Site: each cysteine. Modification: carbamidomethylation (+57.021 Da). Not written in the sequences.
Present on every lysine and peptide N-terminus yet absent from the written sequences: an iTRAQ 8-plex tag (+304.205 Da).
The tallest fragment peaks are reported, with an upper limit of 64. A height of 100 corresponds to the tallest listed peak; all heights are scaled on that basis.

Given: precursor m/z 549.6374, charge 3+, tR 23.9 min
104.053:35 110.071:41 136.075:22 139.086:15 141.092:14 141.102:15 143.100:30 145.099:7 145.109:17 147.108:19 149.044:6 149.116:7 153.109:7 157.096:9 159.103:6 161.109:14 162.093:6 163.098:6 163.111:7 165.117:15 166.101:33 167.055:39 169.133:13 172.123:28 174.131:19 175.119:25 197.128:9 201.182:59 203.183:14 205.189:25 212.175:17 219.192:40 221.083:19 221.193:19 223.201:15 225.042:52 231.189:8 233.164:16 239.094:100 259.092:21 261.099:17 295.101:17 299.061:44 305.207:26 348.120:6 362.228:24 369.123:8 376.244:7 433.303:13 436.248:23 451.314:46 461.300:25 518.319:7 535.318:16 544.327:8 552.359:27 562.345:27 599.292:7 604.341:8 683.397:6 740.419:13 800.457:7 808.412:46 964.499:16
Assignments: y(1) +K 451.31, y(2) +T 552.36, y(3) +M 683.40, y(4) +G 740.42, b(1) +G 362.23, b(2) +V 461.30, b(3) +T 562.35, b(5) +MD 808.41, b(7) +VG 964.50, b(3)-H2O 544.33, a(2) 433.30, TMD internal 348.12, immonium M 104.05, intact tag 305.21
Leading candidate: GVTMDVGMTK
Assignment confidence: 99%
Also possible: none
PTMs: only the fixed ones | Calculated monoisotopic mass: 1645.8993 Da | Share of listed intensity explained: 24% | Cleavages seen: 8 of 9 | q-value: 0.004 | Observed mass: 1645.890 Da | Order taken from the database: M4-D5

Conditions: Digestion enzyme: trypsin. The data come from Q Exactive.